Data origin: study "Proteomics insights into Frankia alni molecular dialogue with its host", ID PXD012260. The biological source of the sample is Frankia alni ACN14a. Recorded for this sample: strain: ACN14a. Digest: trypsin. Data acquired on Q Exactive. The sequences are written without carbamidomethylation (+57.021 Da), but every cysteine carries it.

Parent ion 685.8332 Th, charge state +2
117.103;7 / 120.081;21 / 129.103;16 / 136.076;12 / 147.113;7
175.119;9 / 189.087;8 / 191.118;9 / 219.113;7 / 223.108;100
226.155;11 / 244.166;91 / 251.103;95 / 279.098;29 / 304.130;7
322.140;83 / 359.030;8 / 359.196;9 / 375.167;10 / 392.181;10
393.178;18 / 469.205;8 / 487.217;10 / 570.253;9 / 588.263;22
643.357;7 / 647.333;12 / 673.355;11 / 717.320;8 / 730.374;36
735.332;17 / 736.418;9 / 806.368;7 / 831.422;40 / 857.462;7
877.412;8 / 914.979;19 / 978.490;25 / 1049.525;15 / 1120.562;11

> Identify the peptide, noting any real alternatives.
SYAAFTGGGTVDPK
Estimated confidence: firm, 99%

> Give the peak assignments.
- a2, 223.11
- b2, 251.10
- y2, 244.17
- b3, 322.14
- y9, 831.42
- y8, 730.37
- y10, 978.49
- Imm-F, 120.08
- b4, 393.18
- y1-H2O, 129.10
- y11, 1049.53
- Imm-Y, 136.08
- y2-H2O, 226.16
- y7, 673.36
- y12, 1120.56
- b4-H2O, 375.17
- int(AF-CO), 191.12
- y3, 359.20
- y1, 147.11
- int(AF), 219.11
- b3-H2O, 304.13